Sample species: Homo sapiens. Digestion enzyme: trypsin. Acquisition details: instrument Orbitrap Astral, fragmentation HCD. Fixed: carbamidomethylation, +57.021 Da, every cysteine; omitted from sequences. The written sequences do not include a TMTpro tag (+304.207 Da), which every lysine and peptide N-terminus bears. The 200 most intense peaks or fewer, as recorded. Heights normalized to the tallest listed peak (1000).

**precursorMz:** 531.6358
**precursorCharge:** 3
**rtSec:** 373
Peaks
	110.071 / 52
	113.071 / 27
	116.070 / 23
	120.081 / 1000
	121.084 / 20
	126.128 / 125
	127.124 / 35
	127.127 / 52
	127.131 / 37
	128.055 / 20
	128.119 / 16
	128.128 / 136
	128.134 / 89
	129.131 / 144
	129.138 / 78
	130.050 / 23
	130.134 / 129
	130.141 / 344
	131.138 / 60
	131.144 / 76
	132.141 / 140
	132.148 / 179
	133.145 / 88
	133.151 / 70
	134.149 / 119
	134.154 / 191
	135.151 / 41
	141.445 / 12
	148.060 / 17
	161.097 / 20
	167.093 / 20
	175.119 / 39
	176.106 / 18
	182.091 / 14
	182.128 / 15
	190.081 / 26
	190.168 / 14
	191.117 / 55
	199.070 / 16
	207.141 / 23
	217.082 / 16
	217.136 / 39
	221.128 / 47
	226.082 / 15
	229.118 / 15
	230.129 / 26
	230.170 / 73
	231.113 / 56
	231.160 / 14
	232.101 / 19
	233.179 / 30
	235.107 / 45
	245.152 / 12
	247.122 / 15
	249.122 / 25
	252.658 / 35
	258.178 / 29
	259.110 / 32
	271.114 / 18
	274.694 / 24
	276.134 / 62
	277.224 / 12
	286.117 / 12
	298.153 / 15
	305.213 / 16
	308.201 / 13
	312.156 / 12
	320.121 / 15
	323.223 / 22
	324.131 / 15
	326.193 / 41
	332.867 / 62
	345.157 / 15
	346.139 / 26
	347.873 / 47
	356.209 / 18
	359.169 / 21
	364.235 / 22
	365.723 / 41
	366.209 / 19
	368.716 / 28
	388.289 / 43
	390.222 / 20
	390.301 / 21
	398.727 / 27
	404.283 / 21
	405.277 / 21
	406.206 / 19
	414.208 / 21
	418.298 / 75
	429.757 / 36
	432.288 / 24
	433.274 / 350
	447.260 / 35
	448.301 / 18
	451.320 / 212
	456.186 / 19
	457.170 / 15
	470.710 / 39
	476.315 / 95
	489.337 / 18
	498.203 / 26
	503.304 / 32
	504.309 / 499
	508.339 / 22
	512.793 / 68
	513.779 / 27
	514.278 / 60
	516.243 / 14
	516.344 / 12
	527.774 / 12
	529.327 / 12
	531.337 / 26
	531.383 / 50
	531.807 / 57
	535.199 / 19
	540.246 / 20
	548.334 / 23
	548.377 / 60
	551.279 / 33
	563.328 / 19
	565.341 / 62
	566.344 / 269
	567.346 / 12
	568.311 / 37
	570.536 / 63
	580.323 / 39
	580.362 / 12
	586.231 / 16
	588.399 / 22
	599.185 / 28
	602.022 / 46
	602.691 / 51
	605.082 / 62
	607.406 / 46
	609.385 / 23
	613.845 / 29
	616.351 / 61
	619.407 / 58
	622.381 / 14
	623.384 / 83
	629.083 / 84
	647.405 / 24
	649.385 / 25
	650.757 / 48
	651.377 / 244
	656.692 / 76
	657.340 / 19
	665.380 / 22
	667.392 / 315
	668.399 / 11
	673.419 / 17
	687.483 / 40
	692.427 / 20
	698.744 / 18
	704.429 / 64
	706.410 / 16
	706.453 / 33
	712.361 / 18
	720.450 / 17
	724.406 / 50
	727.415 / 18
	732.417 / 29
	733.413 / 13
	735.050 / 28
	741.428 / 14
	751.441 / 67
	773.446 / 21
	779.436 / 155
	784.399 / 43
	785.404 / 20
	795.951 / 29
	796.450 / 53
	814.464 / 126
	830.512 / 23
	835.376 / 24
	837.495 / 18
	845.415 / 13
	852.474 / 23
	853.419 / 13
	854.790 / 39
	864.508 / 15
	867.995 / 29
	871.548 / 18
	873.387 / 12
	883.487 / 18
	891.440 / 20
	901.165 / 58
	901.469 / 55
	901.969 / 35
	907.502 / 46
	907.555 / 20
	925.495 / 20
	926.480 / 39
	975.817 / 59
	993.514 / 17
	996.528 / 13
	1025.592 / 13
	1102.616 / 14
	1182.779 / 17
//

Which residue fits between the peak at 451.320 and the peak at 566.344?
Spacing 115.024 -> aspartate (D), residue mass 115.027.

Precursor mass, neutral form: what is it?
That works out to 1591.886 Da: (m/z − 1.00728) × 3.

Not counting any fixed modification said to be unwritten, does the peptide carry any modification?
None.

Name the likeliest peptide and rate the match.
1) QAFQFTDK (very high)

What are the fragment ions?
mz,ion
120.081,F immonium
121.084,F immonium 13C
126.128,reporter
127.124,reporter
127.127,reporter
127.131,reporter
128.128,reporter
128.134,reporter
129.131,reporter
129.138,reporter
130.134,reporter
130.141,reporter
131.138,reporter
131.144,reporter
132.141,reporter
132.148,reporter
133.145,reporter
133.151,reporter
134.149,reporter
134.154,reporter
135.151,reporter
199.070,TD-H2O internal
217.082,TD internal
221.128,FT-CO internal
231.113,FT-H2O internal
249.122,FT internal
276.134,FQ internal
305.213,whole tag
398.727,y4-H2O²⁺
405.277,a1
433.274,b1
451.320,y1
476.315,a2
504.309,b2
548.334,y2-H2O
566.344,y2
567.346,y2 13C
623.384,a3
649.385,y3-H2O
651.377,b3
667.392,y3
668.399,y3 13C
751.441,a4
779.436,b4
796.450,y4-H2O
814.464,y4
925.495,y5-NH3

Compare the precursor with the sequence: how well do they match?
Theory gives m/z 531.6358; the error is then 0.0 ppm.